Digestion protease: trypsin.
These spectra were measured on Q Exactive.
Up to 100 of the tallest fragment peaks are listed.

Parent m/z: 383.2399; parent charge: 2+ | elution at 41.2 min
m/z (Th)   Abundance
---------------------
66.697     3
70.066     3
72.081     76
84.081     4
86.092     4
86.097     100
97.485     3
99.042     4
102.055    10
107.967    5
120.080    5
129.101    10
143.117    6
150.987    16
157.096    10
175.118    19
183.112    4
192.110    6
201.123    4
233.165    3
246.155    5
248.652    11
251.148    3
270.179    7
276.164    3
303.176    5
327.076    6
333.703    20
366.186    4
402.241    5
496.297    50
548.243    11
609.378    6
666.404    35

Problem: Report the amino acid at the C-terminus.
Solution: Arginine, i.e. R.

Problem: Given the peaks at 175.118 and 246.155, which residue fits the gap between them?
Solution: Gap of 71.037 observed, consistent with residue mass 71.037 for alanine (A).

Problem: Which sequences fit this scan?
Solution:
- VGIIHAR [98%]

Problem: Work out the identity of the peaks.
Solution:
72.081 → immonium V
86.097 → immonium L/I
129.101 → a_2
157.096 → b_2
175.118 → y_1
246.155 → y_2
248.652 → y_4 2+
251.148 → int IH
270.179 → b_3
333.703 → y_6 2+
366.186 → y_3-NH3
496.297 → y_4
609.378 → y_5
666.404 → y_6